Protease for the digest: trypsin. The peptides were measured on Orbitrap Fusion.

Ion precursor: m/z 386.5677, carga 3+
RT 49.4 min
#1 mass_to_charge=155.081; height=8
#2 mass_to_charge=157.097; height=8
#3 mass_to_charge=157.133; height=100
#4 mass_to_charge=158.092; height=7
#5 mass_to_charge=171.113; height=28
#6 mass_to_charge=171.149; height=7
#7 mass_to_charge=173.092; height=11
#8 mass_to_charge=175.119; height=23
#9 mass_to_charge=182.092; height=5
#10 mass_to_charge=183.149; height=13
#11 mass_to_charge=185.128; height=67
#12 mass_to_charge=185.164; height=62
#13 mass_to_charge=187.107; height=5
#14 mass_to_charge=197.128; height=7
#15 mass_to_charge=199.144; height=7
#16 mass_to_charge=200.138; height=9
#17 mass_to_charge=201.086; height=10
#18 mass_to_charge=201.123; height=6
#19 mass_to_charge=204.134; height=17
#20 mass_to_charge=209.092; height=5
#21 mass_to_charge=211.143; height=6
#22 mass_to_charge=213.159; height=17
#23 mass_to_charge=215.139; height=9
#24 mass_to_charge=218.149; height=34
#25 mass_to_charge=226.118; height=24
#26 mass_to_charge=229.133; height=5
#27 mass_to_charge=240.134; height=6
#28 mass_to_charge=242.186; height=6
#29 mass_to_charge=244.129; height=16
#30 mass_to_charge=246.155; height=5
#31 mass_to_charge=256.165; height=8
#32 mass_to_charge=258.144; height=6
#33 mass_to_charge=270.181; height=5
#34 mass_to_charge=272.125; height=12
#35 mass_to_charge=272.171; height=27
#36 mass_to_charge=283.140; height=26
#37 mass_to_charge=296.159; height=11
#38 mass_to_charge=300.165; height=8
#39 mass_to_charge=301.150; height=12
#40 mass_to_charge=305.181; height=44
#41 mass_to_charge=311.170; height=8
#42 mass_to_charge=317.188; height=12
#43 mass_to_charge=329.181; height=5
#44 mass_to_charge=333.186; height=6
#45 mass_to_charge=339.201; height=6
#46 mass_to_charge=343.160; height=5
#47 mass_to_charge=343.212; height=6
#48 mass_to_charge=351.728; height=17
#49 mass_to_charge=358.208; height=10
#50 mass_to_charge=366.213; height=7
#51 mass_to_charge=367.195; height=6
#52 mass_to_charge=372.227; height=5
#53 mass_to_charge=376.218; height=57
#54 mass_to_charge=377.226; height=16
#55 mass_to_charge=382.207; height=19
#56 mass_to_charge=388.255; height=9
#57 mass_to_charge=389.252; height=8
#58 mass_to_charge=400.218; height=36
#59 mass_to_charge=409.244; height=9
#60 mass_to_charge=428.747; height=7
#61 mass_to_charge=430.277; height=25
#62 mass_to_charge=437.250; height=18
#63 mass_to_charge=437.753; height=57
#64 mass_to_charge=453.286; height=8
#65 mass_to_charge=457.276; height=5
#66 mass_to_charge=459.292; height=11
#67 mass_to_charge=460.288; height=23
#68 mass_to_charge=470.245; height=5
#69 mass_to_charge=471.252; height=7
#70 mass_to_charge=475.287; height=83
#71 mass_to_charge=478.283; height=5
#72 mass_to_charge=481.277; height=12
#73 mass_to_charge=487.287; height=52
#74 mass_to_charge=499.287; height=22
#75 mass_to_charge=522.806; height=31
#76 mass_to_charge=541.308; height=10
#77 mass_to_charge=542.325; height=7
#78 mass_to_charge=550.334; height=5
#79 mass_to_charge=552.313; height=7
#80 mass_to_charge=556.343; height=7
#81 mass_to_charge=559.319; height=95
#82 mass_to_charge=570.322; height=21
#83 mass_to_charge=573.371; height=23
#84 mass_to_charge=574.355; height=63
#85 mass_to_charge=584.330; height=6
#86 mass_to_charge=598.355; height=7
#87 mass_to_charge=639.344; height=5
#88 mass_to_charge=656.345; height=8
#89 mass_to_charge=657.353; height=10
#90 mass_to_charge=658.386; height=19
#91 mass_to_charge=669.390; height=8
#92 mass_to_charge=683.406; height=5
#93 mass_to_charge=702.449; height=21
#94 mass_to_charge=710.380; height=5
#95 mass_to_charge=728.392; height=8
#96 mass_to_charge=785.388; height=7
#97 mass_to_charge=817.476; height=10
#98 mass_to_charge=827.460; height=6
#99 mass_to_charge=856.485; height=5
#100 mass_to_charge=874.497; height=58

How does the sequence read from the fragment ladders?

For the precursor at m/z 386.5677 in charge state 3+, the neutral mass is 1156.681 Da.

With water plus a proton (19.018) as the starting point, the y ladder from the C-terminus reads:
y2 218.149: +199.131 = a mass that would fit A + K
y3 305.181: +87.032 = S
y4 376.218: +71.037 = A
y5 475.287: +99.069 = V
y6 574.355: +99.068 = V
y7 702.449: +128.094 = K
y8 817.476: +115.027 = D
y9 874.497: +57.021 = G
Last y ion to MH+: 283.19 = a gap, left open

b series, read from the N-terminus, starting from a proton (1.007):
b2 185.128: +184.121 = a mass that would fit A + L/I
b(n) 683.406: +498.278 = a gap, left open

Between the cleavages of b 185.128 and y 874.497, by the precursor mass: 99.07 = V

That gives [gap 184.121]VGDKVVAS[gap 199.131]; these steps do not settle the rest.

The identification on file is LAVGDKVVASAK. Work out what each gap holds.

LA accounts for the 184.121 gap (calc. 184.121).
AK accounts for the 199.131 gap (calc. 199.132).
Whole peptide: calculated 1156.682 Da, measured 1156.681.

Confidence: 99%
Peak assignments: 157.097 [int. VG]; 157.133 [a2]; 171.113 [int. AV]; 171.149 [int. VV-CO]; 185.128 [b2]; 199.144 [int. VV]; 200.138 [y2-H2O]; 201.123 [y2-NH3]; 218.149 [y2]; 240.134 [int. VAS-H2O]; 244.129 [int. DK]; 258.144 [int. VAS]; 270.181 [int. VVA]; 272.125 [int. VGD]; 301.150 [int. GDK]; 305.181 [y3]; 329.181 [int. VASA]; 343.160 [int. AVGD]; 343.212 [y7-NH3++]; 351.728 [y7++]; 358.208 [y4-H2O]; 376.218 [y4]; 400.218 [int. VGDK]; 409.244 [y8++]; 428.747 [y9-H2O++]; 437.753 [y9++]; 457.276 [y5-H2O]; 475.287 [y5]; 478.283 [y10-H2O++]; 487.287 [y10++]; 522.806 [y11++]; 556.343 [y6-H2O]; 574.355 [y6]; 683.406 [b7]; 702.449 [y7]; 817.476 [y8]; 856.485 [y9-H2O]; 874.497 [y9]